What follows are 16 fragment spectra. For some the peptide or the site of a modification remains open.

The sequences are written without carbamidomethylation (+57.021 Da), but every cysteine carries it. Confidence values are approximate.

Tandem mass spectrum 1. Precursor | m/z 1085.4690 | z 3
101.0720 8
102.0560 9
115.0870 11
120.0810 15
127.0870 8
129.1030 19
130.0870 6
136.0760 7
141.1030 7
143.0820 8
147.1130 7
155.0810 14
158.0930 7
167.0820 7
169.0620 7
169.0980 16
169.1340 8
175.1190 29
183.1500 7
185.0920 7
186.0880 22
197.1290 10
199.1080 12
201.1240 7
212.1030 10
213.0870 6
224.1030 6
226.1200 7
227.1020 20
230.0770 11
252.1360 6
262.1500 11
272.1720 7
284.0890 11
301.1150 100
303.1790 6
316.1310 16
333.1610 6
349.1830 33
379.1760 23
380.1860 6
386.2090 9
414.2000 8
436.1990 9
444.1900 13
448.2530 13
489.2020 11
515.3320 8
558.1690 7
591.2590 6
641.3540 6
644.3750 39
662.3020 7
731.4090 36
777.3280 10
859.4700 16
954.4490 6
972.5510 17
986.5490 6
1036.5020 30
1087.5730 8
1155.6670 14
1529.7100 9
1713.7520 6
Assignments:
ion	m/z
y1 +R	175.1190
y2 +S	262.1500
y3 +S	349.1830
y4 +V	448.2530
y6 +PV	644.3750
y7 +S	731.4090
y8 +Q	859.4700
y9 +L	972.5510
y10 +D	1087.5730
b2 +AN	186.0880
b3 +D	301.1150
b4 +L	414.2000
y14-H3PO4	1529.7100
b2-NH3	169.0620
b3-NH3	284.0890
a2	158.0930
int(GP-CO)	127.0870
int(PA-CO)	141.1030
int(GP)	155.0810
int(SP-H2O)	167.0820
int(PA)	169.0980
int(PV-CO)	169.1340
int(SP)	185.0920
int(PV)	197.1290
int(ND)	230.0770
int(GPP)	252.1360
int(PAM[Oxidation])	316.1310
int(PAM[Oxidation]Q)	444.1900
int(PAM[Oxidation]QF)	591.2590
int(PAM[Oxidation]QFA)	662.3020
imm. Q	101.0720
imm. E	102.0560
imm. F	120.0810
Interpretation: ANDLPAM[Oxidation]QFADGPPWS[Phospho]EDEDLQSPVVSSR
Reliability: 90%
Other possibilities: none
Species: Neurospora crassa
Precursor neutral mass: 3253.385 Da
Order not fixed by the main ion series: A1-N2, P5-E19, P24-V25

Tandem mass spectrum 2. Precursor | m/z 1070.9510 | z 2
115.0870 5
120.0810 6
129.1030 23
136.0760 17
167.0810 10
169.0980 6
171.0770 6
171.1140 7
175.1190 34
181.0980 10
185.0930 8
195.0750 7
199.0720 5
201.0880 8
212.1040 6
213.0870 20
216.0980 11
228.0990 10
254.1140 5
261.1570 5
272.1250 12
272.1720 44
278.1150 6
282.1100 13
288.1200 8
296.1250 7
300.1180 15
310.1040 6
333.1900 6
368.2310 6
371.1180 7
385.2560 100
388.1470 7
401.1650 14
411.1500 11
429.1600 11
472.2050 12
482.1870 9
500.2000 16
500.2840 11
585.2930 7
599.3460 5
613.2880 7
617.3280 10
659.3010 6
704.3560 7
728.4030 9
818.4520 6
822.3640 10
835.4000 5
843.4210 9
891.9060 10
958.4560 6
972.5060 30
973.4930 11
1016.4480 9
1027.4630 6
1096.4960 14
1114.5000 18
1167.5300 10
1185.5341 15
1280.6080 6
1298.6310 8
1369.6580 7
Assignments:
ion	m/z
y1 +R	175.1190
y3 +PL	385.2560
y4 +D	500.2840
y5 +V	599.3460
y6 +E	728.4030
y7 +D	843.4210
y8 +D	958.4560
b11	1016.4480
y3-NH3	368.2310
y9-H3PO4	1027.4630
y10-H3PO4	1114.5000
y11-H3PO4	1185.5341
y12-H3PO4	1298.6310
y13-H3PO4	1369.6580
b3-H2O	228.0990
int(PDS-H2O)	282.1100
int(SEA)	288.1200
int(PDS)	300.1180
int(STPD)	401.1650
int(PDSE)	429.1600
int(PDSEA)	500.2000
Interpretation: GSTPDSEALASS[Phospho]DDEVDPLR
Reliability: 90%
Other possibilities: GSTPDSEALAS[Phospho]SDDEVDPLR (prob. 10%)
Localization is not certain.
Species: Neurospora crassa
Precursor neutral mass: 2139.887 Da
Order not fixed by the main ion series: G1-S11, P18-L19

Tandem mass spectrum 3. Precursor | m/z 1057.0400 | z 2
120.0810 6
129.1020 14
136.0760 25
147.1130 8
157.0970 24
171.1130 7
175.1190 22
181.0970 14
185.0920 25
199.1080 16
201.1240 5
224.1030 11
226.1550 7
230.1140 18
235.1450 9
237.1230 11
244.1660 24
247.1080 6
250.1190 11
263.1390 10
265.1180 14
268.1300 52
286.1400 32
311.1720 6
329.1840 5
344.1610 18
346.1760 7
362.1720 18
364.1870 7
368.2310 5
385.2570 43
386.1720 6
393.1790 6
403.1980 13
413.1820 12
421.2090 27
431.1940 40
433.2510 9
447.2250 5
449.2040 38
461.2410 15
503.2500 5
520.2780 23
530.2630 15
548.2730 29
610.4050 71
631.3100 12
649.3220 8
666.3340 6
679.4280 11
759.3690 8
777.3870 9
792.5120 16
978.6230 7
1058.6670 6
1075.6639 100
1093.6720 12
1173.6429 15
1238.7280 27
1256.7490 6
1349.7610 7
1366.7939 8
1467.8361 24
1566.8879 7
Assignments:
ion	m/z
y1 +R	175.1190
y3 +PL	385.2570
y5 +PK	610.4050
y10	1173.6429
b2 +SP	185.0920
b3 +T	286.1400
b4 +Y	449.2040
b5 +V	548.2730
b6 +T	649.3220
b7 +Q	777.3870
y3-NH3	368.2310
y6-H3PO4	679.4280
y7-H3PO4	792.5120
y10-H3PO4	1075.6639
y11-H3PO4	1238.7280
y12-H3PO4	1366.7939
y13-H3PO4	1467.8361
b3-H2O	268.1300
b4-H2O	431.1940
b5-H2O	530.2630
b6-H2O	631.3100
b7-H2O	759.3690
a2	157.0970
a4	421.2090
a5	520.2780
int(PT-CO)	171.1130
int(PT-H2O)	181.0970
int(PT)	199.1080
int(VT)	201.1240
int(PK)	226.1550
int(TQ)	230.1140
int(YV-CO)	235.1450
int(TY-CO)	237.1230
int(TY-H2O)	247.1080
int(YV)	263.1390
int(TY)	265.1180
int(VTQ-H2O)	311.1720
int(VTQ)	329.1840
int(PTY-H2O)	344.1610
int(TYV-H2O)	346.1760
int(PTY)	362.1720
int(TYV)	364.1870
int(TQY)	393.1790
int(YPSV)	447.2250
int(PTYV)	461.2410
imm. Y	136.0760
Interpretation: SPTYVTQYPSVLS[Phospho]PKPLR
Reliability: 99%
Other possibilities: none
Species: Neurospora crassa
Precursor neutral mass: 2112.065 Da
Order not fixed by the main ion series: S1-P2, P9-S13, P14-K15, P16-L17

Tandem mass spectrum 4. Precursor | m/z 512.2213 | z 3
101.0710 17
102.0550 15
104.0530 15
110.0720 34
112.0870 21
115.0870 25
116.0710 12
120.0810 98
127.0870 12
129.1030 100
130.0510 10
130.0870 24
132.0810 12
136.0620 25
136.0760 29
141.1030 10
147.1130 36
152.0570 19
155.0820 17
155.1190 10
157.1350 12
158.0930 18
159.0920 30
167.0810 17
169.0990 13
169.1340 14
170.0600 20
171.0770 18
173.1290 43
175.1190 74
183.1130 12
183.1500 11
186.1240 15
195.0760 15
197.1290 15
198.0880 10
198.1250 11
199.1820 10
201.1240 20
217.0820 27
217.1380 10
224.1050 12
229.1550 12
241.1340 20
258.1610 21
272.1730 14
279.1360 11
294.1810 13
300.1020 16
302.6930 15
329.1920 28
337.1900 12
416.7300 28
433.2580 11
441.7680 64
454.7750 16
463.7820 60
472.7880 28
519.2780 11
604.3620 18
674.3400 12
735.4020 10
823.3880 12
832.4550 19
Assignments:
ion	m/z
y1 +R	175.1190
y3 +PG	329.1920
y5 +FK	604.3620
y6 +M	735.4020
y7 +P	832.4550
y7++	416.7300
y1-NH3	158.0930
b2-H3PO4	171.0770
int(PVP)	294.1810
imm. M	104.0530
imm. R-NH3	112.0870
imm. F	120.0810
Interpretation: S[Phospho]TAS[Phospho]PVPMFKPGR
Reliability: 65%
Other possibilities: ST[Phospho]AS[Phospho]PVPMFKPGR (prob. 35%)
Localization is not certain.
Species: Neurospora crassa
Precursor neutral mass: 1533.642 Da

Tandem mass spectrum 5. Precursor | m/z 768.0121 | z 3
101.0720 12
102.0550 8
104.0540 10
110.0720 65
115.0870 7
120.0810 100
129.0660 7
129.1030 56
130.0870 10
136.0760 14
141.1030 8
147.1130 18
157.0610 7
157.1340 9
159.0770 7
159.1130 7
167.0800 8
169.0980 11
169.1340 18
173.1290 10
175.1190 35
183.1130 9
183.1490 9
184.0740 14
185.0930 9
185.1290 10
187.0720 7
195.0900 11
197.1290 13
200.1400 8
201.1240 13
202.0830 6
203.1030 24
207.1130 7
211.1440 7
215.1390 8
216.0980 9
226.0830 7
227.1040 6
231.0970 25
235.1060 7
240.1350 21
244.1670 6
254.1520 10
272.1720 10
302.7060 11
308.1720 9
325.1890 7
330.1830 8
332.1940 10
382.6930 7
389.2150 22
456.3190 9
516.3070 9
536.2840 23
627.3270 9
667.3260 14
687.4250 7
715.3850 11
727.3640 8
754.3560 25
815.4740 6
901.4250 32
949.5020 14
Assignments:
ion	m/z
y1 +K	147.1130
y4 +GGA	332.1940
y5 +G	389.2150
y6 +F	536.2840
y7 +M	667.3260
y8 +S	754.3560
y9 +F	901.4250
b2 +TE	231.0970
b7	727.3640
y1-H2O	129.1030
y1-NH3	130.0870
y2-H2O	200.1400
y2-NH3	201.1240
a2	203.1030
int(PAA)	240.1350
imm. E	102.0550
imm. M	104.0540
imm. F	120.0810
Interpretation: TEEKPAAFS[Phospho]SSSVFSMFGGGAK
Reliability: 25%
Other possibilities: TEEKPAAFSSSS[Phospho]VFSMFGGGAK (prob. 20%); TEEKPAAFSS[Phospho]SSVFSMFGGGAK (prob. 20%); TEEKPAAFSSS[Phospho]SVFSMFGGGAK (prob. 20%)
Localization is not certain.
Species: Neurospora crassa
Precursor neutral mass: 2301.014 Da

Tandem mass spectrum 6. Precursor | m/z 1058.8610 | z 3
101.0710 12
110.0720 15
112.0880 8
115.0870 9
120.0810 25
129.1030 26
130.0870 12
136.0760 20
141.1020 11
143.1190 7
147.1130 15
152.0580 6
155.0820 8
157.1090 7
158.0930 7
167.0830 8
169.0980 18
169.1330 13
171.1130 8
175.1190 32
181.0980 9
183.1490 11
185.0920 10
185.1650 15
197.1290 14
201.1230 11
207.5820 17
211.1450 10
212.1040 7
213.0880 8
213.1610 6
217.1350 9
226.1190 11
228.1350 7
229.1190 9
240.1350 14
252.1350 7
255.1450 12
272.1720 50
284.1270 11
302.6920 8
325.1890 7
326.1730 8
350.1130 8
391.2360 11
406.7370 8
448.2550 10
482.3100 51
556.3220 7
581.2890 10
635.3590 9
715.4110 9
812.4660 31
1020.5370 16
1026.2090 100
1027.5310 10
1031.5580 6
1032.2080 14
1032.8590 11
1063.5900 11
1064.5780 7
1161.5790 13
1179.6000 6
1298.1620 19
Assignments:
ion	m/z
y1 +R	175.1190
y2 +P	272.1720
y4 +PL	482.3100
b10	1161.5790
b22++	1179.6000
y1-H2O	157.1090
y1-NH3	158.0930
y2-NH3	255.1450
b25-H3PO4++	1298.1620
p-H3PO4+++	1026.2090
int(PAA)	240.1350
int(PIN)	325.1890
imm. Q	101.0710
imm. R-NH3	112.0880
imm. Y	136.0760
Interpretation: RYPSVSTIQESMTSPINPAAARPAS[Phospho]PLPR
Reliability: 55%
Other possibilities: none
Precursor neutral mass: 3173.561 Da

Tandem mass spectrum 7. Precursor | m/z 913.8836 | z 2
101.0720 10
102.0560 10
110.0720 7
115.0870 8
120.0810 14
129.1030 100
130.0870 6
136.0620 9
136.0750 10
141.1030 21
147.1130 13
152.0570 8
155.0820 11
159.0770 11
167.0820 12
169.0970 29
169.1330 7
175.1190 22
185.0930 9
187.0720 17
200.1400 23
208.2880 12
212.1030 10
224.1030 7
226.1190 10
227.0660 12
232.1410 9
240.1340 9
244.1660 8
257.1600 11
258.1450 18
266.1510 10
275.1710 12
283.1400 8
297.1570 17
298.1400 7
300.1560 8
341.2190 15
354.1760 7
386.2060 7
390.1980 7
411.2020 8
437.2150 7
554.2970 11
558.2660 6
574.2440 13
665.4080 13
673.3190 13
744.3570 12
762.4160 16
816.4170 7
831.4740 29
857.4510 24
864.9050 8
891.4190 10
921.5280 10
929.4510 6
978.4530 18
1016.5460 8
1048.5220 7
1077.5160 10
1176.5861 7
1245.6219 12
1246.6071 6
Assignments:
ion	m/z
y1 +K	147.1130
y2 +Q	275.1710
y3 +D	390.1980
b2 +DA	187.0720
b4 +AK	386.2060
y1-H2O	129.1030
y1-NH3	130.0870
y2-H2O	257.1600
y2-NH3	258.1450
y5-H3PO4	574.2440
y6-H3PO4	673.3190
y7-H3PO4	744.3570
y8-H3PO4	891.4190
y9-H3PO4	978.4530
y10-H3PO4	1077.5160
y11-H3PO4	1176.5861
b6-H3PO4	554.2970
a2	159.0770
p-H3PO4++	864.9050
imm. Q	101.0720
imm. F	120.0810
Interpretation: DAAKS[Phospho]VVSFAVS[Phospho]DDQK
Reliability: 99%
Other possibilities: none
Species: Neurospora crassa
Precursor neutral mass: 1825.753 Da
Order not fixed by the main ion series: D1-A2, A3-K4, S5-D13

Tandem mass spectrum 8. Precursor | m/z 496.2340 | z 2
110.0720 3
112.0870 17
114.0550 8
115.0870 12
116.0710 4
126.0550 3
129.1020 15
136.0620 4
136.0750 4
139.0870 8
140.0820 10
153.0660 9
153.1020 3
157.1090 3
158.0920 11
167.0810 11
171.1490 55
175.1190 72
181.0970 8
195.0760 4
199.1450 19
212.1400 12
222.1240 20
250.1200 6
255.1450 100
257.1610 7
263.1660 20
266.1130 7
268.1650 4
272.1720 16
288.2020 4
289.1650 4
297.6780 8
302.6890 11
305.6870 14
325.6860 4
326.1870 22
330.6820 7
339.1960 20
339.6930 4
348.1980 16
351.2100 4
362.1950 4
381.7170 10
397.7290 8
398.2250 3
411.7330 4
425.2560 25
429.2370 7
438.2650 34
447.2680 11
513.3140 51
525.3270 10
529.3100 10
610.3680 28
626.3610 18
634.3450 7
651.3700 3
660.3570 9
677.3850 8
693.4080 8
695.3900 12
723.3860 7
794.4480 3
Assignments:
ion	m/z
y1 +R	175.1190
y2 +I	288.2020
y4 +PQ	513.3140
y4++	257.1610
y5 +P	610.3680
y5++	305.6870
b1 +[Acetyl]-A	114.0550
y1-H2O	157.1090
y1-NH3	158.0920
y6-H3PO4	693.4080
imm. R-NH3	112.0870
Interpretation: [Acetyl]-AST[Phospho]PPQIR
Reliability: 90%
Other possibilities: [Acetyl]-AS[Phospho]TPPQIR (prob. 5%)
Localization is not certain.
Species: Neurospora crassa
Precursor neutral mass: 990.453 Da
Order not fixed by the main ion series: S2-T3, P5-Q6

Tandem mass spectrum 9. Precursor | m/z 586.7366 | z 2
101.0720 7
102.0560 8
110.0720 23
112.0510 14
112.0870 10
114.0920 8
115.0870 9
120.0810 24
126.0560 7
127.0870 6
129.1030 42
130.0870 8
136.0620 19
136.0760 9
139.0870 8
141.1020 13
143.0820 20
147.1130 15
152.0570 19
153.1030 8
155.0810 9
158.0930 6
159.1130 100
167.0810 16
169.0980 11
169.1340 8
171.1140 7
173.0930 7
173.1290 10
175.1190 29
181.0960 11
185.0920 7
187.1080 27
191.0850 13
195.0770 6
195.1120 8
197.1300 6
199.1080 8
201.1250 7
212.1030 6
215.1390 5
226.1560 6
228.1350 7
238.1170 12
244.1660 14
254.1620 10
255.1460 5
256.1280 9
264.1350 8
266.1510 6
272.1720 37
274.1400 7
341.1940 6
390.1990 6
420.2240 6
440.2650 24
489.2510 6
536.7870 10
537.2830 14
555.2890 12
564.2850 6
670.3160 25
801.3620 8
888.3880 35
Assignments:
ion	m/z
y1 +R	175.1190
y2 +P	272.1720
b2 +SV	187.1080
b3 +S	274.1400
y1-NH3	158.0930
y2-H2O	254.1620
y2-NH3	255.1460
y3-H3PO4	341.1940
y4-H3PO4	440.2650
y5-H3PO4	555.2890
y6-H3PO4	670.3160
y7-H3PO4	801.3620
y8-H3PO4	888.3880
b2-H2O	169.0980
b3-H2O	256.1280
a2	159.1130
imm. R-NH3	112.0870
Interpretation: SVSMDDVS[Phospho]PR
Reliability: 99%
Other possibilities: none
Species: Neurospora crassa
Precursor neutral mass: 1171.459 Da
Order not fixed by the main ion series: S1-V2, M4-S8

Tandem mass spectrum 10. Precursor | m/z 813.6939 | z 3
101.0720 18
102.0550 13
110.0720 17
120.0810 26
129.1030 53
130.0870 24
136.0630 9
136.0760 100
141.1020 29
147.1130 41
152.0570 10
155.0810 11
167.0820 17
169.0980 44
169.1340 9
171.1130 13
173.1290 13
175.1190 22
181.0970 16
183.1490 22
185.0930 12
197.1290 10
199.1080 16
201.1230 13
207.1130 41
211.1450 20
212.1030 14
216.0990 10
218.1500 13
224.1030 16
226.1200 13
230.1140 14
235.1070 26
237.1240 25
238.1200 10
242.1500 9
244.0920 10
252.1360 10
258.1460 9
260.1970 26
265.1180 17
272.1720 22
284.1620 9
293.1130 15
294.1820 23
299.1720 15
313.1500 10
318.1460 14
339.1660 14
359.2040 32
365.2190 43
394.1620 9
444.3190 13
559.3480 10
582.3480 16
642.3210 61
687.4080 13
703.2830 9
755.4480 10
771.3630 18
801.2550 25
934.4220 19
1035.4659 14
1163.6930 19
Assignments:
ion	m/z
y1 +K	147.1130
y2 +L	260.1970
y4 +AL	444.3190
y5 +D	559.3480
y6 +Q	687.4080
b2 +YA	235.1070
y1-H2O	129.1030
y1-NH3	130.0870
b3-H2O	318.1460
a2	207.1130
int(TYE)	394.1620
imm. Q	101.0720
imm. E	102.0550
imm. Y	136.0760
Interpretation: YATYELNQESDGS[Phospho]DVQDALLK
Reliability: 55%
Other possibilities: YATYELNQES[Phospho]DGSDVQDALLK (prob. 25%); YAT[Phospho]YELNQESDGSDVQDALLK (prob. 5%); YATY[Phospho]ELNQESDGSDVQDALLK (prob. 5%)
Localization is not certain.
Species: Neurospora crassa
Precursor neutral mass: 2438.060 Da

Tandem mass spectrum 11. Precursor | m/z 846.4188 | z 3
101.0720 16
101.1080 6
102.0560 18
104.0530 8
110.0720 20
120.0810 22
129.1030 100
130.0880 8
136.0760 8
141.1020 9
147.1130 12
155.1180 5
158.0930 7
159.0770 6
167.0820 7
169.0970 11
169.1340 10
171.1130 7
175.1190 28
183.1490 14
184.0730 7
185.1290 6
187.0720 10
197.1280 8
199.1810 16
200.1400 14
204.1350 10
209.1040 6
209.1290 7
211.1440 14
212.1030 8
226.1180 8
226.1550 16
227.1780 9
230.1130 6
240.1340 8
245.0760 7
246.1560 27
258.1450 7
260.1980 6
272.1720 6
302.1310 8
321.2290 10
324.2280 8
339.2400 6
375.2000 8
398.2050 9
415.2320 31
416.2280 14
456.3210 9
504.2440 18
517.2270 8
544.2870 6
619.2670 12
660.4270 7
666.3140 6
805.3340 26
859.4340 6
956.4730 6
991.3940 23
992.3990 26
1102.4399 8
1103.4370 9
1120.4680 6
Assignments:
ion	m/z
y1 +K	147.1130
y2 +L	260.1980
y4 +PV	456.3210
b5	517.2270
b10	956.4730
y1-H2O	129.1030
y1-NH3	130.0880
b2-NH3	169.0970
a1	101.1080
imm. E	102.0560
Interpretation: KGSEDPASLAKT[Phospho]PTTEEASTPVLK
Reliability: 35%
Other possibilities: KGSEDPASLAKTPTTEEAST[Phospho]PVLK (prob. 10%); KGSEDPASLAKTPT[Phospho]TEEASTPVLK (prob. 5%)
Localization is not certain.
Precursor neutral mass: 2536.235 Da

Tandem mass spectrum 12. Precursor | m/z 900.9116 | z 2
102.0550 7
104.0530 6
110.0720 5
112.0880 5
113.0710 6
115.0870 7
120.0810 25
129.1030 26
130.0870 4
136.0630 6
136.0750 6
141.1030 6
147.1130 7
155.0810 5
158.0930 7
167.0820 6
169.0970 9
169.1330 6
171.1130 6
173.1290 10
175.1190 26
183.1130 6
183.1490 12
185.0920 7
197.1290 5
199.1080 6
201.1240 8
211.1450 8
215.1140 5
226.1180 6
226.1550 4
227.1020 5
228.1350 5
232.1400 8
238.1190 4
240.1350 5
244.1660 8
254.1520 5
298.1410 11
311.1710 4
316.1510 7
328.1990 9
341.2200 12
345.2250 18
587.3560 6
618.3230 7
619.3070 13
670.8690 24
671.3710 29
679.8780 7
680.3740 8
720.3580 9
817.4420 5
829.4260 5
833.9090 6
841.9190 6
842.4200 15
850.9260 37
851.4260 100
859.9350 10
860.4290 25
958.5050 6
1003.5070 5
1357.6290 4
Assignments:
ion	m/z
y1 +K	147.1130
y6	619.3070
y7 +T	720.3580
y10 +PSV	1003.5070
b2 +LP	211.1450
y1-H2O	129.1030
y1-NH3	130.0870
a2	183.1490
imm. F	120.0810
Interpretation: LPSFWS[Phospho]PSVTPSSNSK
Reliability: 80%
Other possibilities: LPS[Phospho]FWSPSVTPSSNSK (prob. 10%)
Localization is not certain.
Species: Neurospora crassa
Precursor neutral mass: 1799.809 Da

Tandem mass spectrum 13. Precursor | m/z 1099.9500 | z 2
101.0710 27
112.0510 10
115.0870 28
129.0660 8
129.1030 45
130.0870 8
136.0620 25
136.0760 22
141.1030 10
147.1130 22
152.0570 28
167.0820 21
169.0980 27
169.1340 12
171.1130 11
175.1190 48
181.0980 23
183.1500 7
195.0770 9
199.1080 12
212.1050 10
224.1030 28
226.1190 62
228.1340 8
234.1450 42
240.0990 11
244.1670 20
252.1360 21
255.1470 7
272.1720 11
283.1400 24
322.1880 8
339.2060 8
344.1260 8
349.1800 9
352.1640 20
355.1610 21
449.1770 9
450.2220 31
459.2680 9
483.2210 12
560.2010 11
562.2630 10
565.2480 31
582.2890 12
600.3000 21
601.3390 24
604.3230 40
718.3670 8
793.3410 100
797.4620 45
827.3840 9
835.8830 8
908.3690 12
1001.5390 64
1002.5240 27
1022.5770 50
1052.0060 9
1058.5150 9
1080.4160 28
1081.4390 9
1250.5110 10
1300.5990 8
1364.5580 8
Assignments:
ion	m/z
y1 +K	147.1130
y2 +S	234.1450
y4 +TD	450.2220
y5 +D	565.2480
y7 +PM	793.3410
y8 +D	908.3690
y10 +GD	1080.4160
y12 +GL	1250.5110
y13 +N	1364.5580
y1-H2O	129.1030
y1-NH3	130.0870
int(GLG)	228.1340
int(PGQ)	283.1400
int(DPM)	344.1260
int(PMDTD)	560.2010
imm. Q	101.0710
Interpretation: SAS[Phospho]PGQNLNGLGDDPMDTDSK
Reliability: 55%
Other possibilities: S[Phospho]ASPGQNLNGLGDDPMDTDSK (prob. 35%)
Localization is not certain.
Species: Neurospora crassa
Precursor neutral mass: 2197.885 Da

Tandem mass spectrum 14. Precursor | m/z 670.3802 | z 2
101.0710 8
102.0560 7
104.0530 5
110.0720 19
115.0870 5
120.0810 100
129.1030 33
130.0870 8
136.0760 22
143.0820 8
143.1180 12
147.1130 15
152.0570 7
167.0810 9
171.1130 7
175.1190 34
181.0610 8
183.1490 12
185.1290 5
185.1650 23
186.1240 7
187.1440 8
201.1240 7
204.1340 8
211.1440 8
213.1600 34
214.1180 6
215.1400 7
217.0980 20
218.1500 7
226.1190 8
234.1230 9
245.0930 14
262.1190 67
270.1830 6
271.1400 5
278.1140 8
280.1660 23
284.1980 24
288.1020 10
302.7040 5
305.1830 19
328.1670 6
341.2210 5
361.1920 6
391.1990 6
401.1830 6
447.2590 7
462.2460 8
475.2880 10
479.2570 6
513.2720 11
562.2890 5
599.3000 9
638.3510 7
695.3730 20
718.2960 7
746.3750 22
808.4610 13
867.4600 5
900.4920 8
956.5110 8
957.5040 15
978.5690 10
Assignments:
ion	m/z
y1 +K	147.1130
y2 +G	204.1340
y4 +KD	447.2590
y5 +D	562.2890
y9	900.4920
y10 +G	957.5040
y10++	479.2570
b2 +VL	213.1600
b3 +A	284.1980
y1-H2O	129.1030
y1-NH3	130.0870
y2-H2O	186.1240
a2	185.1650
Interpretation: VLAVGPGALDKDGK
Reliability: 95%
Other possibilities: none
Species: Neurospora crassa
Precursor neutral mass: 1338.746 Da
Order not fixed by the main ion series: V1-L2, P6-L9, K11-D12
Likely interfering peptide: FNVGIIGYGLSAK [z=2] - y2 218.1500, b2 262.1190, y3 305.1830, y5 475.2880, y6 638.3510, y7 695.3730, y8 808.4610, y10 978.5690

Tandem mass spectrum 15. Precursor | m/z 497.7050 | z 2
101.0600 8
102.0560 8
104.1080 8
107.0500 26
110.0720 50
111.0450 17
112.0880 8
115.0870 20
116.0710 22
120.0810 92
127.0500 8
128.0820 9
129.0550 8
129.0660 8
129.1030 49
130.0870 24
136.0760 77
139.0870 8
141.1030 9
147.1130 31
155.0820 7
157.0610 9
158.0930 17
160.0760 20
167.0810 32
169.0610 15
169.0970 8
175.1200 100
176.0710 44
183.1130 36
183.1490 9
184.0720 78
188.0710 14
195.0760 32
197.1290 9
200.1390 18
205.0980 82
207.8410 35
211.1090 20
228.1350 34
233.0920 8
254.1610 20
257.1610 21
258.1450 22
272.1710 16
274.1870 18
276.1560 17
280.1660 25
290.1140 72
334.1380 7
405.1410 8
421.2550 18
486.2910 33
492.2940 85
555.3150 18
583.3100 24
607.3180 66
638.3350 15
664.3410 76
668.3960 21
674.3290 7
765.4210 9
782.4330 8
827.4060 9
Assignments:
ion	m/z
y1 +R	175.1200
y2 +V	274.1870
y3 +F	421.2550
y4 +A	492.2940
y5 +D	607.3180
y6 +G	664.3410
y7 +Y	827.4060
y1-NH3	158.0930
y2-NH3	257.1610
b2-H3PO4	233.0920
b3-H3PO4	290.1140
b4-H3PO4	405.1410
int(DAF)	334.1380
imm. R-NH3	112.0880
imm. F	120.0810
imm. Y	136.0760
Interpretation: S[Phospho]YGDAFVR
Reliability: 99%
Other possibilities: none
Species: Neurospora crassa
Precursor neutral mass: 993.395 Da
Order not fixed by the main ion series: none

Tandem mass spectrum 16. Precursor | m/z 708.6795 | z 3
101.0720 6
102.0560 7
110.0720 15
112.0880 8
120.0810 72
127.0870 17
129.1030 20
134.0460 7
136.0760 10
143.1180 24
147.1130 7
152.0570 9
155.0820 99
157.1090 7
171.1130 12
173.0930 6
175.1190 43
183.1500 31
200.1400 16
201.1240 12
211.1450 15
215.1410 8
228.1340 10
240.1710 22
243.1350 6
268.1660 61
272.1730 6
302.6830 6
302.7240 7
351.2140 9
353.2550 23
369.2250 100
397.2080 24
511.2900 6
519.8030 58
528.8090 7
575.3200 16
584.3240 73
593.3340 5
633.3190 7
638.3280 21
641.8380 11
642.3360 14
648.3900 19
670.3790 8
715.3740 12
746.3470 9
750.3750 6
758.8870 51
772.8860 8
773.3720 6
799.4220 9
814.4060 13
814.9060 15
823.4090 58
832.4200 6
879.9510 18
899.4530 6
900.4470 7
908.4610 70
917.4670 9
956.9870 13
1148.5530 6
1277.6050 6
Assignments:
ion	m/z
y1 +R	175.1190
y2 +P	272.1730
y3 +P	369.2250
y10++	633.3190
b2 +LP	211.1450
b3 +G	268.1660
y1-H2O	157.1090
y3-H2O	351.2140
y6-H3PO4	648.3900
y9-H3PO4++	519.8030
y10-H3PO4++	584.3240
y11-H3PO4++	641.8380
y12-H3PO4++	715.3740
y13-H3PO4++	758.8870
y14-H3PO4++	823.4090
y15-H3PO4++	879.9510
y16-H3PO4++	908.4610
y17-H3PO4++	956.9870
a2	183.1500
a3	240.1710
int(PG-CO)	127.0870
int(GI-CO)	143.1180
int(PG)	155.0820
int(GI)	171.1130
int(IE-CO)	215.1410
int(IE)	243.1350
int(PGIE)	397.2080
imm. E	102.0560
imm. H	110.0720
imm. R-NH3	112.0880
imm. F	120.0810
y11-H3PO4++ M+1	642.3360
Interpretation: LPGIESFDEPHRPLS[Phospho]PPR
Reliability: 99%
Other possibilities: none
Species: Neurospora crassa
Precursor neutral mass: 2123.017 Da
Order not fixed by the main ion series: L1-P2, I4-D8, E9-S15

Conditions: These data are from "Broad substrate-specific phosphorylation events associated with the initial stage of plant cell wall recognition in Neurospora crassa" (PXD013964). Sample: Neurospora crassa. Cleaved with trypsin. Which instrument? Q Exactive.